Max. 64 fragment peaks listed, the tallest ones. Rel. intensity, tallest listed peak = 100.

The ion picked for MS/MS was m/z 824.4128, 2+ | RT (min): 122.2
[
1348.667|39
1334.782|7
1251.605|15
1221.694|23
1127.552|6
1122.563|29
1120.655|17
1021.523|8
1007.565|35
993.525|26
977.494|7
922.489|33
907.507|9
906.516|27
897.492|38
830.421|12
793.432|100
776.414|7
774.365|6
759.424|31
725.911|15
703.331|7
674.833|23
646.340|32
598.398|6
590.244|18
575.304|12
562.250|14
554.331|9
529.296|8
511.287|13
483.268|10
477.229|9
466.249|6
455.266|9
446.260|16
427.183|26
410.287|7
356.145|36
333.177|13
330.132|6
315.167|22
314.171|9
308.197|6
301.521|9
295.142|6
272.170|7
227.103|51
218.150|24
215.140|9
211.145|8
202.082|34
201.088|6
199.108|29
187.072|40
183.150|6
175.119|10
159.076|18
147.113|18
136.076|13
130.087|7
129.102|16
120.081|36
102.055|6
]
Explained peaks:
102.055: imm(E)
129.102: y1-H2O+
130.087: y1-NH3+
136.076: imm(Y)
147.113: y1+
159.076: a2+
187.072: b2+
218.150: y2+
314.171: internal IAE
315.167: y3-H2O+
330.132: internal EEA
333.177: y3+
356.145: internal PEE
427.183: internal PEEA
446.260: y4+
575.304: y5+
590.244: internal PEEAY
646.340: y6+
674.833: y12++
703.331: internal PEEAYI
759.424: y7+
922.489: y8+
993.525: y9+
1122.563: y10+
1251.605: y11+
1348.667: y12+
Best candidate: DALPEEAYIAELDAK
Chance of being right: 99%
Modifications: none; Chemical formula: C73H114N16O27; Mass error: +4.3 ppm; Backbone bonds with an ion: 13 of 14; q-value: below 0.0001; Protein match: ATP citrate synthase (DPMN_063159, A0A9D4CAR3); Order taken from the database: D1-A2

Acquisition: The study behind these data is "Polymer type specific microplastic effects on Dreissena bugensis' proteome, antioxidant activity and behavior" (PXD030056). Derived from Dreissena rostriformis bugensis. Conditions of this sample: material: digestive gland. The digesting enzyme was trypsin. Spectrometer: Q Exactive HF-X.